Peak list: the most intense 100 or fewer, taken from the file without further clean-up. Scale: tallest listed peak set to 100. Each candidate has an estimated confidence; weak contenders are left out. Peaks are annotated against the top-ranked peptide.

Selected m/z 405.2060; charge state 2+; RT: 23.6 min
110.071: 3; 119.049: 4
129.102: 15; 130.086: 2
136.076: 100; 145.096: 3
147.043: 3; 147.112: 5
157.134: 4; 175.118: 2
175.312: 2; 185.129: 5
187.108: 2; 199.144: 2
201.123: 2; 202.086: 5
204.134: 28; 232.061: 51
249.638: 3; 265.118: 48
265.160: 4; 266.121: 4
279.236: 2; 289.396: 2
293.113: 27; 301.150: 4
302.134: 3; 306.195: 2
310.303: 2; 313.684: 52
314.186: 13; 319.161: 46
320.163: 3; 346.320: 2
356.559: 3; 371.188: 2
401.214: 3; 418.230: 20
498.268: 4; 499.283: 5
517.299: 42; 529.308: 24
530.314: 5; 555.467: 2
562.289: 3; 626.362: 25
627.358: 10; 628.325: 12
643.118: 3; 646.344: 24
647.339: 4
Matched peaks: 129.102: y(1)-H2O | 130.086: y(1)-NH3 | 136.076: imm. Y | 147.112: y(1) | 187.108: y(2)-NH3 | 199.144: int VV | 204.134: y(2) | 265.118: a(2) | 266.121: a(2) isotope | 293.113: b(2) | 301.150: y(3)-H2O | 302.134: y(3)-NH3 | 319.161: y(3) | 320.163: y(3) isotope | 418.230: y(4) | 517.299: y(5) | 628.325: y(6)-H2O | 646.344: y(6)
Peptide: YEVVN(deam)GK
Match confidence: 99%
Monoisotopic mass: 808.3967 Da | Error: +0.9 ppm | Intensity explained: 60% | Protein: Beta-1,3-galactosyl-O-glycosyl-glycoprotein beta-1,6-N-acetylglucosaminyltransferase (GCNT1, Q02742) | Protein positions: 259-265 | Protein's organism: Homo sapiens | Observed mass: 808.397 Da

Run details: Origin (species): Homo sapiens. Proteolytic enzyme: trypsin. Note that fragmentation was by HCD.